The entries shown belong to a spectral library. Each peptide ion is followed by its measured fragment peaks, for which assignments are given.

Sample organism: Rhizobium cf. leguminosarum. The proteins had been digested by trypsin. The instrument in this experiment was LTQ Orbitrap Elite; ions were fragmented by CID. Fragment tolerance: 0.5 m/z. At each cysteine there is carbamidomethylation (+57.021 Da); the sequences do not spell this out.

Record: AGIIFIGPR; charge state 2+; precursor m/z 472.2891
170.90	6	?
241.91	34	b3
271.94	27	y2
284.07	6	?
327.01	24	?
329.00	100	y3
329.93	9	?
351.58	5	y6++
355.00	37	b4
356.01	5	b4 isotope
380.51	8	?
389.09	5	?
408.04	21	y7++
408.45	11	?
409.43	5	?
442.09	46	y4
443.11	6	y4 isotope
453.96	9	?
502.12	29	b5
530.13	5	?
565.77	7	?
566.13	7	?
587.28	8	a6
588.19	6	?
589.20	99	y5
590.17	26	y5 isotope
613.60	6	?
615.23	66	b6
616.23	18	b6 isotope
622.13	41	?
622.57	31	?
623.14	11	?
657.75	11	?
658.21	7	?
661.26	7	?
672.28	17	b7
673.26	8	b7 isotope
702.32	64	y6
703.29	20	y6 isotope
760.25	12	?
Match confidence: very high

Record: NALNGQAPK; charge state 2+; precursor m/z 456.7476
157.85	12	a2
185.83	26	b2
243.96	14	y2
299.00	49	b3
313.49	7	?
314.03	12	?
314.51	8	?
314.96	9	?
361.58	16	?
362.01	14	?
370.53	26	?
371.03	16	?
399.74	7	y8++
413.05	12	b4
433.01	7	?
434.02	8	?
438.08	12	?
438.64	12	?
439.32	22	?
440.03	8	?
441.22	12	?
446.95	65	?
447.53	52	?
447.97	100	precursor-H2O++
489.17	9	?
490.05	11	?
500.17	22	y5
546.77	12	?
547.18	8	?
575.28	20	?
575.68	15	?
614.20	89	y6
615.21	27	y6 isotope
627.21	11	?
628.26	7	?
652.20	8	b7-NH3
669.19	7	b7
727.35	71	y7
728.36	27	y7 isotope
808.36	11	?
Match confidence: very high

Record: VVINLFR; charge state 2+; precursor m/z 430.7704
170.87	22	?
174.92	3	y1
198.98	41	b2
199.99	2	?
226.98	13	?
227.99	4	?
229.98	3	?
257.92	4	?
288.09	3	?
312.09	6	b3
313.01	2	?
321.99	11	y2
331.59	9	y5++
344.03	2	?
408.23	3	b4-H2O
412.03	3	?
413.03	8	?
417.04	3	?
418.02	4	?
421.09	3	?
422.05	20	?
422.50	7	?
423.93	4	?
435.17	4	y3
502.18	6	?
514.61	3	?
523.67	2	?
539.21	4	b5
549.17	24	y4
550.18	4	y4 isotope
552.34	3	?
552.67	3	?
603.21	12	?
604.19	4	?
633.21	41	?
634.20	12	?
635.20	4	?
662.33	100	y5
663.21	20	y5 isotope
686.23	4	b6
Match confidence: very high